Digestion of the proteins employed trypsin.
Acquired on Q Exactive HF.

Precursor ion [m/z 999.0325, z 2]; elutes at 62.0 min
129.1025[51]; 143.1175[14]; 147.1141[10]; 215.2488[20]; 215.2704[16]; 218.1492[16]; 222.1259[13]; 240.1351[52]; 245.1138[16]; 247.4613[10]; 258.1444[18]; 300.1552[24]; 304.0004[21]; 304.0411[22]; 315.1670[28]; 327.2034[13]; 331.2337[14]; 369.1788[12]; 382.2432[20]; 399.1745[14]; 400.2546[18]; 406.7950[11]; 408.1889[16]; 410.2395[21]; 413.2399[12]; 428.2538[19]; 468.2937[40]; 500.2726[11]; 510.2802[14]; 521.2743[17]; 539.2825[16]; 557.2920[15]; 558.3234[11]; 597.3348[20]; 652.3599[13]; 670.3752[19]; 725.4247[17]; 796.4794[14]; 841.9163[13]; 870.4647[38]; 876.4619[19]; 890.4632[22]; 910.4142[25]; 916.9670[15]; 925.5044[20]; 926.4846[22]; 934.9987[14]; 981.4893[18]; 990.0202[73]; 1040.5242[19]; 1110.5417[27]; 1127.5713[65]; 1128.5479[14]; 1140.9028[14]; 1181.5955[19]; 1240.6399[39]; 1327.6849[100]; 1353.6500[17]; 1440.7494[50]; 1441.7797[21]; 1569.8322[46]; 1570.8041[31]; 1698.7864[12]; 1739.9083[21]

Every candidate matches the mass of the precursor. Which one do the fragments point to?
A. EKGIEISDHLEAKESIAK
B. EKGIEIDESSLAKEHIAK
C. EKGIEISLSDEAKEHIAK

Candidate C.

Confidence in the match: very high
Fragment annotation: {"129.1025": "y1-H2O", "147.1141": "y1", "218.1492": "y2", "240.1351": "b2-H2O", "258.1444": "b2", "300.1552": "GIE internal", "315.1670": "b3", "331.2337": "y3", "400.2546": "a4", "410.2395": "b4-H2O", "413.2399": "GIEI internal", "428.2538": "b4", "468.2937": "y4", "539.2825": "b5-H2O", "557.2920": "b5", "597.3348": "y5", "652.3599": "b6-H2O", "670.3752": "b6", "725.4247": "y6", "796.4794": "y7", "870.4647": "y16²⁺", "890.4632": "b16²⁺", "916.9670": "b17-H2O²⁺", "925.5044": "y8", "990.0202": "p-H2O²⁺", "1040.5242": "y9", "1110.5417": "y10-NH3", "1127.5713": "y10", "1240.6399": "y11", "1327.6849": "y12", "1440.7494": "y13", "1569.8322": "y14", "1739.9083": "y16"}